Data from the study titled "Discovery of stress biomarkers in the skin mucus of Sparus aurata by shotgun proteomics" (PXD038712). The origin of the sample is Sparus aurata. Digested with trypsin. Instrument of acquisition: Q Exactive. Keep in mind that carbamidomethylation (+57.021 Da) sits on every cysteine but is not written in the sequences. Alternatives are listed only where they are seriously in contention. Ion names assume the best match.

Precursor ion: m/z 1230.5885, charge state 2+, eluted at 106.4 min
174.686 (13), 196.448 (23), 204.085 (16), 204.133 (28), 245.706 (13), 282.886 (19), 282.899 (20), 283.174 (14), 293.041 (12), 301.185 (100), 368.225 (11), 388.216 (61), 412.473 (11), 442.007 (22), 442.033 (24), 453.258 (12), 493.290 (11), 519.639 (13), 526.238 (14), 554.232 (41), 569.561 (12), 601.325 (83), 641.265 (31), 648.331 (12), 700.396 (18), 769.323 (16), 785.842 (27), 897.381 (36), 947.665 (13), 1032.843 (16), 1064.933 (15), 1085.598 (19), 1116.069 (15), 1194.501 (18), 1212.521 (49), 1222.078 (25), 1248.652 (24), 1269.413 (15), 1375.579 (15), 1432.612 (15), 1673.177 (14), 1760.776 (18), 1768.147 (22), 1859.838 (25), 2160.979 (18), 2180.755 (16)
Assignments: [(204.13, "y2"), (301.19, "y3"), (388.22, "y4"), (601.33, "y7"), (700.40, "y8"), (1085.60, "y12"), (1248.65, "y13"), (554.23, "b5"), (641.27, "b6"), (769.32, "b7"), (897.38, "b8"), (1212.52, "b11"), (1375.58, "b12"), (1432.61, "b13"), (1760.78, "b16"), (1859.84, "b17"), (283.17, "y3-H2O"), (1194.50, "b11-H2O"), (526.24, "a5"), (1222.08, "p-NH3 2+")]
Potential peptides: {"(pyro)-QGTFHSQQSLDYGSQLVGGVSPGK": "99%"}
PTMs: cyclisation to pyroglutamate on the N-terminus
Calculated mass: 2459.1717 Da
Matched intensity: 61%
Bonds covered: 12 of 23
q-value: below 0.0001
Species: Sparus aurata
Neutral mass: 2459.162 Da